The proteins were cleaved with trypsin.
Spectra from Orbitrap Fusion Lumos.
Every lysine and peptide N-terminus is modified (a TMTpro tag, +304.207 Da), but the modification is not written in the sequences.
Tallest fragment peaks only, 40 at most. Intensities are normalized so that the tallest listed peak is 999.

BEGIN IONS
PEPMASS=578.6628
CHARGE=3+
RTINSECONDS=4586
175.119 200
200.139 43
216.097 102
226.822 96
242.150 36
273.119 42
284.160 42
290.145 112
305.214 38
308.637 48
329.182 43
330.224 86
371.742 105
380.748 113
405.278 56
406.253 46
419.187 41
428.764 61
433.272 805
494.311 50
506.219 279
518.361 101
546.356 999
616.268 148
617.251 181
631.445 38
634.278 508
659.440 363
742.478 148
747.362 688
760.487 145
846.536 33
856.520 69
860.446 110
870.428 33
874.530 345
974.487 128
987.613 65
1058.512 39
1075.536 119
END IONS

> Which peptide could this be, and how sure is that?
QILTNIIQSEDR, 0.99

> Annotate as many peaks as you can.
y1 = 175.119 | y2 = 290.145 | y3 = 419.187 | y4 = 506.219 | y5 = 634.278 | y6 = 747.362 | y7 = 860.446 | y8 = 974.487 | y9 = 1075.536 | b1 = 433.272 | b2 = 546.356 | b3 = 659.440 | b4 = 760.487 | b5 = 874.530 | b6 = 987.613 | y2-NH3 = 273.119 | y5-H2O = 616.268 | y5-NH3 = 617.251 | y5-H2O^2 = 308.637 | y9-NH3 = 1058.512 | b4-H2O = 742.478 | b5-H2O = 856.520 | a1 = 405.278 | a2 = 518.361 | a3 = 631.445 | a5 = 846.536 | int TN = 216.097 | int IQ = 242.150 | int LTN = 329.182 | tag ion = 305.214

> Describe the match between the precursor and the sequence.
By calculation the m/z is 578.6621, which means an error of +1.2 ppm.